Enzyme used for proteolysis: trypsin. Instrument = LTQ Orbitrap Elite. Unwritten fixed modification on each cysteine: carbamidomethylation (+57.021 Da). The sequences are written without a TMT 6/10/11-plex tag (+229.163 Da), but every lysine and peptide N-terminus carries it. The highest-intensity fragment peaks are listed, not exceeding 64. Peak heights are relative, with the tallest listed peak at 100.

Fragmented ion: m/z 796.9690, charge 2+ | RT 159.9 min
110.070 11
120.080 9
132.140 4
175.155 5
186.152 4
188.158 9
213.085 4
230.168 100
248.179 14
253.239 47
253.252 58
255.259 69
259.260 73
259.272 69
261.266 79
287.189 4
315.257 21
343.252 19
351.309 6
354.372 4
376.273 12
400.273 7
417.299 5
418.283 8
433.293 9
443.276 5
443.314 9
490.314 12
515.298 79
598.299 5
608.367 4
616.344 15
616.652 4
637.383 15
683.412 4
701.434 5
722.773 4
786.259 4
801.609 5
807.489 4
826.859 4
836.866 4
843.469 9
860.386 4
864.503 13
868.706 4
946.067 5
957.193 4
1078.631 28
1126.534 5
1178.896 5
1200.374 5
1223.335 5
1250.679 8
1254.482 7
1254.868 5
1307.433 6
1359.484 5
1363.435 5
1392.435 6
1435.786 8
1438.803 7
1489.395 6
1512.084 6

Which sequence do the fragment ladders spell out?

The precursor appears at m/z 796.9690 with charge 2+; its neutral mass is 1591.923 Da.

The y ladder begins at 19.018 (water plus a proton) and is read from the C-terminus:
y1 376.273: +357.255 = K(+229.16)
y2 433.293: +57.020 = G
y3 490.314: +57.021 = G
y4 637.383: +147.069 = F
y6 807.489: +170.106 = a gap consistent with A + V, or G + L/I
y7 864.503: +57.014 = G
y9 1078.631: +214.128 = a gap consistent with L/I + T
y11 1250.679: +172.048 = a gap consistent with D + G
What remains between the final y ion and the whole peptide (MH+)? 342.25 = L/I with the terminal +229.16

Beginning at a proton (1.007), read the b ions from the N-terminus:
b1 343.252: +342.245 = L/I with the terminal +229.16
b2 400.273: +57.021 = G
b3 515.298: +115.025 = perhaps D
b4 616.344: +101.046 = T
b? 843.469: +227.125 = a gap consistent with A + R, or L/I + N, or Q + V

Across the two ladders, b 616.344 to the complement of y 864.503: 113.09 = L/I
Across the two ladders, b 843.469 to the complement of y 807.489: 57.02 = G
Across the two ladders, b 843.469 to the complement of y 637.383: 113.09 = L/I

Putting the steps together: LG{115.025}TLGGLFGGK. This is not a full sequence. I and L are not distinguished.

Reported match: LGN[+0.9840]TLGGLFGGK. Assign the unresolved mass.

N[+0.9840] accounts for the 115.025 gap (calc. 115.027).
Its calculated mass is 1591.934 Da, and the precursor gives 1591.923.

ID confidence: 99%
Peak labels:
| m/z | ion |
|---|---|
| 230.168 | whole tag |
| 515.298 | b3 |
| 1078.631 | y9 |
| 315.257 | a1 |
| 343.252 | b1 |
| 616.344 | b4 |
| 637.383 | y4 |
| 864.503 | y7 |
| 376.273 | y1 |
| 490.314 | y3 |
| 433.293 | y2 |
| 120.080 | F immonium |
| 843.469 | b7 |
| 1250.679 | y11 |
| 400.273 | b2 |
| 807.489 | y6 |